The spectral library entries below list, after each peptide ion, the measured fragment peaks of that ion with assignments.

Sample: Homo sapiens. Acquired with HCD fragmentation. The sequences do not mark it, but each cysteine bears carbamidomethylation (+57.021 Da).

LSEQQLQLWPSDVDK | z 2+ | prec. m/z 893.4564
101.071 13 imm Q
102.055 8 imm E
110.071 15
120.081 13
129.066 7
129.102 18 y1-H2O
130.086 6 y1-NH3
136.076 11
147.076 6
147.113 14 y1
159.092 6 imm W
173.128 6 a2
175.119 14
183.112 7 b2-H2O
185.091 4 int. PS
197.128 6
199.071 8 int. SE-H2O
201.122 12 b2
215.139 9
217.082 8 int. SE
239.114 6
240.097 18 int. EQ-H2O
242.149 15 int. QL
244.092 3
257.123 10 int. QQ
258.108 7 int. EQ
262.138 12 y2
300.119 15 int. PSD
312.155 13 b3-H2O
325.185 4
345.139 9 int. SEQ
347.193 7
353.182 12
354.139 8
355.233 3 int. LQL
361.207 8 y3
368.156 9
370.208 8 int. QQL
371.191 9
399.186 12 int. PSDV
414.236 3
458.222 7 b4
476.234 6 y4
495.217 6
514.214 18 int. PSDVD
563.270 10 y5
568.266 6 b5-H2O
569.258 6 b5-NH3
586.284 10 b5
640.327 15
660.318 100 y6
688.370 10
827.421 3 b7
828.383 8 y7-H2O
846.398 34 y7
858.463 7
929.512 13
959.473 12 y8
1063.536 5
1070.510 12 y9-NH3
1200.623 10 y10
1201.606 5
1289.634 7
1290.651 7
Assignment confidence: 99%

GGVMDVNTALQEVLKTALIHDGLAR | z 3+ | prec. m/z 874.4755
101.071 14 imm Q
102.055 9 imm E
104.053 17 imm M
107.211 8
110.071 15 imm H
120.080 52
129.103 64
136.076 37
137.116 43
152.076 8
155.082 13
158.413 8
169.097 9
172.837 9
173.891 9
175.119 8 y1
181.648 8
187.107 9
199.180 9
213.105 9
214.119 100 b3
215.140 10
216.098 11 int. NT
247.075 14 int. MD
269.160 10
283.139 11
329.143 12 int. DVN
346.145 8
416.261 55 y4
432.190 9 a5
460.183 13 b5
500.914 9
566.854 9
585.163 9
611.830 9
668.348 36 y6
768.449 11 y14²⁺
781.426 13 y7
812.421 11
888.998 12 y16²⁺
889.505 18 y16²⁺ M+1
894.507 35 y8
924.534 16 y17²⁺
957.488 11
965.543 15 y9
975.047 18 y18²⁺
975.556 47
1032.075 44 y19²⁺
1032.582 73 y19²⁺ M+1
1066.582 46 y10
1081.600 33 y20²⁺
1082.118 30
1130.611 16 y21-NH3²⁺
1139.115 19 y21²⁺
1139.619 55
1194.689 31 y11
1204.651 17 y22²⁺
1307.786 17 y12
2088.826 11
Assignment confidence: 99%